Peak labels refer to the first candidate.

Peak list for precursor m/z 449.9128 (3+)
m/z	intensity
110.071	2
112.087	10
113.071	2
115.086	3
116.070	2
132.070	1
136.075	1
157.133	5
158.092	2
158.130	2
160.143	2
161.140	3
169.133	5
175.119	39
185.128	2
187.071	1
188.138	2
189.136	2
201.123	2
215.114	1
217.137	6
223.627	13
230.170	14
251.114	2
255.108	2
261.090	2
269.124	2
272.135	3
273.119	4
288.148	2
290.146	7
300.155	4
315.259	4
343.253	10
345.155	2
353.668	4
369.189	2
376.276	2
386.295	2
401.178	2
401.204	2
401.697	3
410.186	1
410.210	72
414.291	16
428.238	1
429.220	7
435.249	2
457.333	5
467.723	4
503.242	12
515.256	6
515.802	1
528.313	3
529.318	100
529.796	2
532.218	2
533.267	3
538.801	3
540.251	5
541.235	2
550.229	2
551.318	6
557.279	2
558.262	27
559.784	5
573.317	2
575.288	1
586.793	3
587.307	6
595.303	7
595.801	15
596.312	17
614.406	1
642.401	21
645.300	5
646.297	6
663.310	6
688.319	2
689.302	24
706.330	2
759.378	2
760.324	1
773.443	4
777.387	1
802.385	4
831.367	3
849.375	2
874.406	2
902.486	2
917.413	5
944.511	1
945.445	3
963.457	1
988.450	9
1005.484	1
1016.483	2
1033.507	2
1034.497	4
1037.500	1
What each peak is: 112.087 imm(R-NH3), 158.092 y1-NH3, 175.119 y1, 187.071 int(AD), 215.114 y3-NH3++, 223.627 y3++, 230.170 whole tag, 261.090 int(ME), 272.135 y2-H2O, 273.119 y2-NH3, 288.148 y4++, 290.146 y2, 300.155 int(ADL), 315.259 a1, 343.253 b1, 345.155 y5-NH3++, 353.668 y5++, 386.295 a2, 401.178 int(ERD), 401.204 y6-H2O++, 401.697 y6-NH3++, 410.210 y6++, 414.291 b2, 428.238 y3-H2O, 429.220 y3-NH3, 467.723 y7++, 503.242 y8++, 529.318 b3, 529.796 b7++, 532.218 int(MERD), 557.279 y4-H2O, 558.262 y4-NH3, 575.288 y4, 587.307 b8++, 614.406 a4, 642.401 b4, 688.319 y5-H2O, 689.302 y5-NH3, 706.330 y5, 773.443 b5, 802.385 y6-NH3, 902.486 b6, 917.413 y7-NH3, 988.450 y8-NH3, 1005.484 y8
Peptide matches:
1. [TMT6plex]-LADLMERDR | 0.99
Elemental formula: C53[13C]4H99N16[15N]O18S
Calculated monoisotopic mass: 1346.7179 Da
Bonds covered: 8 of 8
Measured neutral mass: 1346.717 Da

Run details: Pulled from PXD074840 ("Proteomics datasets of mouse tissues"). The sample comes from Mus musculus. Experimental condition: strain: C57BL/6N; sex: male and female mixed in TMT set. Digested with trypsin. Spectra were recorded on Orbitrap Exploris 240 using HCD fragmentation.